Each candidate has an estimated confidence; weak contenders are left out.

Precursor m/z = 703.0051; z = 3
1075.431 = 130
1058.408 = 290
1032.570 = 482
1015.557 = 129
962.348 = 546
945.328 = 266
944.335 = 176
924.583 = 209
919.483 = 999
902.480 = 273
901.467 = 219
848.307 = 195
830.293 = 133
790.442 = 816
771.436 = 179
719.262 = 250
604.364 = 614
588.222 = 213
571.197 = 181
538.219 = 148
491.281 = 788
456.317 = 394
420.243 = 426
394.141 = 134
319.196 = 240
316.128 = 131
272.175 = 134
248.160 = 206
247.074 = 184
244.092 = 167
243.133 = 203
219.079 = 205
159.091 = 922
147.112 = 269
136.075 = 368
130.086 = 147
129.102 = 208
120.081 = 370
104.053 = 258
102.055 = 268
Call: QTNEDMENLLEWIATATK, probability 99%
PTMs: none
Molecular formula: C90H143N23O33S
Monoisotopic mass: 2105.9939 Da
Mass error: -0.2 ppm
Bonds covered: 13 of 17
Neutral mass: 2105.993 Da
Interpreted peaks: 919.483 (y8), 159.091 (W immonium), 790.442 (y7), 491.281 (y5), 604.364 (y6), 962.348 (b8), 1032.570 (y9), 420.243 (y4), 1058.408 (b9-NH3), 147.112 (y1), 102.055 (E immonium), 945.328 (b8-NH3), 104.053 (M immonium), 719.262 (b6), 319.196 (y3), 901.467 (y8-H2O), 588.222 (b5), 129.102 (y1-H2O), 248.160 (y2), 219.079 (int(DM-CO)), 243.133 (int(LE)), 848.307 (b7), 247.074 (int(DM)), 571.197 (b5-NH3), 944.335 (b8-H2O), 244.092 (int(NE)), 130.086 (y1-NH3), 830.293 (b7-H2O), 316.128 (int(EW)), 1075.431 (b9)

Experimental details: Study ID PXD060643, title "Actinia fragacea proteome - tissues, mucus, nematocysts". The sample under study is from Actinia fragacea. Sample conditions: material: nematocysts; extract: SDT buffer protein extract, trypsin digest. The protein sample was treated with trypsin for digestion. Acquisition instrument: Q Exactive HF.